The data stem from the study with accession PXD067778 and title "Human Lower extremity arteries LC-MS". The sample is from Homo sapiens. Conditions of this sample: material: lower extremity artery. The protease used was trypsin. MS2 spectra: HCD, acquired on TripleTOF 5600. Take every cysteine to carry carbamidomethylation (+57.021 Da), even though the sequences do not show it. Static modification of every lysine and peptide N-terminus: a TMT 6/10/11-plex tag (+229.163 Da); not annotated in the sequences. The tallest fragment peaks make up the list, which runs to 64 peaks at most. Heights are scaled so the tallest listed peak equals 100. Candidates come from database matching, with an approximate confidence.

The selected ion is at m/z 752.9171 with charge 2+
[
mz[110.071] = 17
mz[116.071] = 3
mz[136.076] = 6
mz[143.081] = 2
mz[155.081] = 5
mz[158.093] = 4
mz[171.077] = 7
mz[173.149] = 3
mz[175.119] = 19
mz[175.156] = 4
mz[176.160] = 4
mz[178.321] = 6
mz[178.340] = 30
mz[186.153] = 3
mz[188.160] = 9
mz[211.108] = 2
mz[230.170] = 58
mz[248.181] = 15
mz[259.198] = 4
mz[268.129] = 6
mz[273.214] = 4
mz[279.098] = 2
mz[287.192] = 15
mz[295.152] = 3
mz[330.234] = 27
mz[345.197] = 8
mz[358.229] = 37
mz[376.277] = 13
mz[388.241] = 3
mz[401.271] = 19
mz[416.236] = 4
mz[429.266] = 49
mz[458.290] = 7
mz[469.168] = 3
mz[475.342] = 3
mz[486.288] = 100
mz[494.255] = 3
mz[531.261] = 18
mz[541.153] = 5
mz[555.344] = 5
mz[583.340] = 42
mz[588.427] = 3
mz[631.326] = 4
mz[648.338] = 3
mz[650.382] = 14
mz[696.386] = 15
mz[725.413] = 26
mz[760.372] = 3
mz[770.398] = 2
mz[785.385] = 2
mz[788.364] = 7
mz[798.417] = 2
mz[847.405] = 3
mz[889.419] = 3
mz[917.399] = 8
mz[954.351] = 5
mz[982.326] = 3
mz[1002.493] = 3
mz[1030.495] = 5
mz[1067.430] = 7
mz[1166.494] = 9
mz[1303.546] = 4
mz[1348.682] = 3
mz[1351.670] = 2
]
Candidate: N(+0.98)ADQEELVK [fairly high]
PTMs: deamidation on N1
Molecular formula: C59[13C]8H111N13[15N]2O23
Error: +0.7 ppm
Intensity explained: 19%
Bonds covered: 7 of 8
Species: Homo sapiens
Neutral mass: 1503.820 Da
Order taken from the database: Q4-E5
Annotation:
[
mz[110.071] = 17 [none]
mz[116.071] = 3 [none]
mz[136.076] = 6 [none]
mz[143.081] = 2 [none]
mz[155.081] = 5 [none]
mz[158.093] = 4 [none]
mz[171.077] = 7 [none]
mz[173.149] = 3 [none]
mz[175.119] = 19 [none]
mz[175.156] = 4 [none]
mz[176.160] = 4 [none]
mz[178.321] = 6 [none]
mz[178.340] = 30 [none]
mz[186.153] = 3 [none]
mz[188.160] = 9 [none]
mz[211.108] = 2 [none]
mz[230.170] = 58 [intact tag]
mz[248.181] = 15 [none]
mz[259.198] = 4 [none]
mz[268.129] = 6 [none]
mz[273.214] = 4 [none]
mz[279.098] = 2 [none]
mz[287.192] = 15 [none]
mz[295.152] = 3 [none]
mz[330.234] = 27 [none]
mz[345.197] = 8 [b1]
mz[358.229] = 37 [none]
mz[376.277] = 13 [y1]
mz[388.241] = 3 [a2]
mz[401.271] = 19 [none]
mz[416.236] = 4 [b2]
mz[429.266] = 49 [none]
mz[458.290] = 7 [none]
mz[469.168] = 3 [none]
mz[475.342] = 3 [y2]
mz[486.288] = 100 [none]
mz[494.255] = 3 [none]
mz[531.261] = 18 [b3]
mz[541.153] = 5 [none]
mz[555.344] = 5 [none]
mz[583.340] = 42 [none]
mz[588.427] = 3 [y3]
mz[631.326] = 4 [none]
mz[648.338] = 3 [none]
mz[650.382] = 14 [none]
mz[696.386] = 15 [none]
mz[725.413] = 26 [none]
mz[760.372] = 3 [a5]
mz[770.398] = 2 [none]
mz[785.385] = 2 [none]
mz[788.364] = 7 [b5]
mz[798.417] = 2 [none]
mz[847.405] = 3 [none]
mz[889.419] = 3 [none]
mz[917.399] = 8 [b6]
mz[954.351] = 5 [none]
mz[982.326] = 3 [none]
mz[1002.493] = 3 [a7]
mz[1030.495] = 5 [b7]
mz[1067.430] = 7 [none]
mz[1166.494] = 9 [none]
mz[1303.546] = 4 [none]
mz[1348.682] = 3 [none]
mz[1351.670] = 2 [none]
]